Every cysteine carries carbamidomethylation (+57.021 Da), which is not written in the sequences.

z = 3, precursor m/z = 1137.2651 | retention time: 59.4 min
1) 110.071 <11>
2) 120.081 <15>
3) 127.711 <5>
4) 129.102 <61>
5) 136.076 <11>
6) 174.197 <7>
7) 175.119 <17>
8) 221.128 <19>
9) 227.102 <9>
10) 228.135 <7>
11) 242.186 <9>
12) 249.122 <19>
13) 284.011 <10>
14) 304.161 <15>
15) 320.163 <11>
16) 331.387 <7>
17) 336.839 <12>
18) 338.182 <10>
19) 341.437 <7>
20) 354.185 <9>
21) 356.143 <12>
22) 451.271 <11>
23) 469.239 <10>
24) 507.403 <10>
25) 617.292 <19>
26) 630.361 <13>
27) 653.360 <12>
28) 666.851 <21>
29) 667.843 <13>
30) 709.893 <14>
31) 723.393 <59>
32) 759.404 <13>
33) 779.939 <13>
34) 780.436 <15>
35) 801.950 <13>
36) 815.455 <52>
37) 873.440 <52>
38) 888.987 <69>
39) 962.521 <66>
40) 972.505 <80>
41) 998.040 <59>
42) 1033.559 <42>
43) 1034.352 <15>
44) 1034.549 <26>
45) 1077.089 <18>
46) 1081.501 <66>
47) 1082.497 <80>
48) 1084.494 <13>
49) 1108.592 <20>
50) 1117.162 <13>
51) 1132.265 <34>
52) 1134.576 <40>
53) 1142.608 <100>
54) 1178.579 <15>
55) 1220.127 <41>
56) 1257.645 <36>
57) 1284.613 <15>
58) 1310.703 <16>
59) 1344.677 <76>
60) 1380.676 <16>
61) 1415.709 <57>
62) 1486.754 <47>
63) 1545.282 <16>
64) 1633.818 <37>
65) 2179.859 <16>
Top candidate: LKADEKYFISHILAFFAASDGIVNENLVER
Confidence in the match: 99%
PTMs: none
Theoretical neutral mass: 3408.7718 Da
Error: +0.5 ppm
Intensity explained: 61%
Bonds covered: 18 of 29
Protein match: Ribonucleoside-diphosphate reductase subunit M2 B (RRM2B, Q7LG56)
Order taken from the database: L1-K2, A3-I9, S10-H11, G21-I22, N26-V28
Peak annotations:
- 175.119: y1
- 304.161: y2
- 630.361: y5
- 759.404: y6
- 873.440: y7
- 972.505: y8
- 1142.608: y10
- 1257.645: y11
- 1344.677: y12
- 1415.709: y13
- 1486.754: y14
- 1633.818: y15
- 242.186: b2
- 1108.592: b9
- 666.851: b11^2
- 723.393: b12^2
- 779.939: b13^2
- 815.455: b14^2
- 888.987: b15^2
- 962.521: b16^2
- 998.040: b17^2
- 1033.559: b18^2
- 1134.576: b20^2
- 228.135: internal NL
- 338.182: internal ISH
- 110.071: immonium H
- 120.081: immonium F
- 136.076: immonium Y
- 780.436: b13^2 isotope

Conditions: Sample: Homo sapiens. Protein digestion was performed with trypsin. For these spectra the fragmentation method was HCD.